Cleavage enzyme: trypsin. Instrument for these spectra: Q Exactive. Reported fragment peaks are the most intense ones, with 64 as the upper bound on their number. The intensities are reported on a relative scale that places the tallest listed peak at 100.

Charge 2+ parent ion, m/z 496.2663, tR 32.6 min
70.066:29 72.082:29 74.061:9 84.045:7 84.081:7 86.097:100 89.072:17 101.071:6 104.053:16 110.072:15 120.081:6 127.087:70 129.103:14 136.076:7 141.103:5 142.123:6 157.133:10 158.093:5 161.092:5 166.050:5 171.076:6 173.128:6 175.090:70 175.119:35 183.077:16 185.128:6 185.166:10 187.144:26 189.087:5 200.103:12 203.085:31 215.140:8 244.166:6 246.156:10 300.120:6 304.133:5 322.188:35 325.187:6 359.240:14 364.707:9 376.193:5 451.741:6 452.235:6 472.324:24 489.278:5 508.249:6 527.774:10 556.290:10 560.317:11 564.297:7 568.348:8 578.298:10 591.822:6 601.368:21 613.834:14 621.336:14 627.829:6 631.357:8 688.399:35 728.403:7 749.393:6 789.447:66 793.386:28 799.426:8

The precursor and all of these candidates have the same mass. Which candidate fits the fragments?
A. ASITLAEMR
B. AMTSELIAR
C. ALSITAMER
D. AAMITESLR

B

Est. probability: 99%
Interpreted peaks: 86.097 (imm(L/I)); 175.090 (a2); 789.447 (y7); 175.119 (y1); 688.399 (y6); 203.085 (b2); 472.324 (y4); 601.368 (y5); 104.053 (imm(M)); 359.240 (y3); 157.133 (int. IA-CO); 246.156 (y2); 74.061 (imm(T)); 84.045 (imm(E-H2O)); 171.076 (int. TS-H2O); 451.741 (y8-H2O(2+)); 185.128 (int. IA); 452.235 (y8-NH3(2+)); 158.093 (y1-NH3); 189.087 (int. TS); 161.092 (int. TS-CO); 304.133 (b3)